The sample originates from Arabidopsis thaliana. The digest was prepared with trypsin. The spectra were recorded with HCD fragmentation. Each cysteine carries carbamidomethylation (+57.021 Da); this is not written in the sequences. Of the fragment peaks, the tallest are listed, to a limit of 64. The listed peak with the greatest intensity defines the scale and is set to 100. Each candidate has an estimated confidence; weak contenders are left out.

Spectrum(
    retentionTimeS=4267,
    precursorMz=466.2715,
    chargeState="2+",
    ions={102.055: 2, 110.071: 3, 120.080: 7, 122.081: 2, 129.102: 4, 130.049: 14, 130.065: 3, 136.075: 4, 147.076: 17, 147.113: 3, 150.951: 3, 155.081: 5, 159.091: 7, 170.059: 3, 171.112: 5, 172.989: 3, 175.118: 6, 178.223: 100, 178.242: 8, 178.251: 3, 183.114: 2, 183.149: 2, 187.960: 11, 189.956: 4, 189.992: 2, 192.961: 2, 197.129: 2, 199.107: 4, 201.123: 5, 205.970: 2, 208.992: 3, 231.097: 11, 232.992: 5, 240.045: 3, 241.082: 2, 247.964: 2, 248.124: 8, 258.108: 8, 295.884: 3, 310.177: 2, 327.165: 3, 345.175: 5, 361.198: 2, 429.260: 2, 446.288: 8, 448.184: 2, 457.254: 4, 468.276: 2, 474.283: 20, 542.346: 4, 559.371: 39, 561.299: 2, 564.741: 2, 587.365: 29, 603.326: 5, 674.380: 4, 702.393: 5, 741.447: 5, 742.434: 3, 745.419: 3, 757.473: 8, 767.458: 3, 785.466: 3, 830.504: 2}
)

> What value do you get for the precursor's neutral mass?
With 1.00728 as the proton mass, (m/z − 1.00728) × 2 = 930.528 Da.

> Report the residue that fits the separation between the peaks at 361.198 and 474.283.
Measured gap 113.085 versus residue mass 113.084: a match to leucine or isoleucine (L/I).

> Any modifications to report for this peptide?
No, none to report.

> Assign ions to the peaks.
y1 = 147.076, y2 = 248.124, y3 = 345.175, b3 = 361.198, b4 = 474.283, b5 = 587.365, b7 = 785.466, y1-NH3 = 130.049, y2-NH3 = 231.097, y3-H2O = 327.165, b4-NH3 = 457.254, b7-H2O = 767.458, a4 = 446.288, a5 = 559.371, a7 = 757.473, imm F = 120.080

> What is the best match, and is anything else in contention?
1. RFGLLPTQ 99%

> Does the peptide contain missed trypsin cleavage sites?
The number of missed sites is 1: after R1.

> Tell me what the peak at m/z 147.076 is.
m/z 147.076 is assigned as y1, that is, the last residue (Q), charge 1+.